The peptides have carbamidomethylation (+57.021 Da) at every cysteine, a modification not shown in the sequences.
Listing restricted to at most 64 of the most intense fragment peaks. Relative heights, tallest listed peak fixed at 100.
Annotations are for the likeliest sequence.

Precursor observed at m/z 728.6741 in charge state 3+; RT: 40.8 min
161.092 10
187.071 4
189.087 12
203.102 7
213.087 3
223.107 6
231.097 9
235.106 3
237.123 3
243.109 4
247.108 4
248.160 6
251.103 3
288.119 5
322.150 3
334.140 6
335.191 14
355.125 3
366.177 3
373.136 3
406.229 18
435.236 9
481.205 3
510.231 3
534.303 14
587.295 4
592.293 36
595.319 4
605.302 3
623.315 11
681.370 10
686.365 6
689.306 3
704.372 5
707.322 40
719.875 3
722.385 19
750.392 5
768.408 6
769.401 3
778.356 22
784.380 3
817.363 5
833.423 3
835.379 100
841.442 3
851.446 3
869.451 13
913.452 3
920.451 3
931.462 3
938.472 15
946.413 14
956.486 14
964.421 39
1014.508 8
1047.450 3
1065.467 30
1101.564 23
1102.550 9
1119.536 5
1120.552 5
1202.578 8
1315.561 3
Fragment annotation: 161.092 a2 | 187.071 internal EG | 189.087 b2 | 203.102 internal TE-CO | 213.087 internal TE-H2O | 223.107 internal SY-CO | 231.097 internal TE | 235.106 internal FS | 248.160 y2 | 251.103 internal SY | 288.119 internal TEG | 322.150 internal PSH | 335.191 y3 | 373.136 internal EGAD | 406.229 y4 | 435.236 internal PSHL | 510.231 b5 | 534.303 internal PSHLV | 592.293 y6 | 595.319 a6 | 605.302 b6-H2O | 623.315 b6 | 681.370 internal PSHLVF | 689.306 y7-H2O | 704.372 b7-H2O | 707.322 y7 | 722.385 b7 | 778.356 y8 | 817.363 y9-H2O | 835.379 y9 | 851.446 b8-H2O | 869.451 b8 | 938.472 b9-H2O | 946.413 y10-H2O | 956.486 b9 | 964.421 y10 | 1047.450 y11-H2O | 1065.467 y11 | 1119.536 b10 | 1202.578 b11-H2O | 1315.561 y13
Candidate: STPSHLVFSYTEGADGEASTK 99%
Precursor mass error: -0.6 ppm; Matched intensity: 83%; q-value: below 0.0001; Protein's organism: Sordaria macrospora; Observed mass: 2183.000 Da; Residues whose order the peaks leave open: S1-T2, P3-H5, G16-E17, T20-K21

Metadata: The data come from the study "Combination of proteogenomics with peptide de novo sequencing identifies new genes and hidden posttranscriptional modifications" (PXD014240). The sample derives from Sordaria macrospora. Experimental condition: strain: R19027 (wild type); genotype: wild type; genome: PRJNA391581; material: mycelium; time: 7 days; medium: BMM liquid medium; method: trypsin digestion, pH 8. Protein cleavage by trypsin.